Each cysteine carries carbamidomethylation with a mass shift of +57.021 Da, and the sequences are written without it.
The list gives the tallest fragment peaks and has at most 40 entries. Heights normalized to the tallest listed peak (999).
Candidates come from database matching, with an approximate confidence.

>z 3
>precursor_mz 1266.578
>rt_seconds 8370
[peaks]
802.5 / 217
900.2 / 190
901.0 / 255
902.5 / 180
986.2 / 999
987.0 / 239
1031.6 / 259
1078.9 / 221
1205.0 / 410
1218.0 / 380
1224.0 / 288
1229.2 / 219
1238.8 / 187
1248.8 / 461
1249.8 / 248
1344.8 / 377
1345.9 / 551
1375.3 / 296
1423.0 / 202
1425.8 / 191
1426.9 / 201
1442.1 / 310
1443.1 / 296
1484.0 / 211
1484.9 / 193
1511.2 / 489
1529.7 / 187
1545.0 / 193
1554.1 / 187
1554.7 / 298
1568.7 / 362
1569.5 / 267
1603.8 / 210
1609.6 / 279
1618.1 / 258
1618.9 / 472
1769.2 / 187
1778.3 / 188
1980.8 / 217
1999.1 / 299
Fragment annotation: 902.5 = y9, 1031.6 = y10, 1425.8 = y14, 1554.7 = y15, 900.2 = y17^2, 986.2 = y19^2, 1442.1 = y27^2, 1511.2 = y28^2, 1568.7 = y29^2, 1618.1 = y30^2, 1999.1 = b18, 1484.0 = b27^2, 1769.2 = b33^2, 1238.8 = y12-NH3, 1554.1 = b29-H2O^2 or b13, 1426.9 = y14 iso1
Likeliest peptide: EGYNVVDHYTYVLASDGDLMEGISHEAASFAGHNK via the M+1 peak - moderate
Measured neutral mass: 3796.712 Da (M+1 peak)

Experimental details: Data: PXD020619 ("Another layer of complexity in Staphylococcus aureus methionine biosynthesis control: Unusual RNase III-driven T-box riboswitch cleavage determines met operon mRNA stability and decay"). Species sampled: Staphylococcus aureus subsp. aureus str. Newman. Protease used: trypsin. How were the ions fragmented? By CID. Low-resolution MS/MS; allow 0.5 m/z on fragment masses.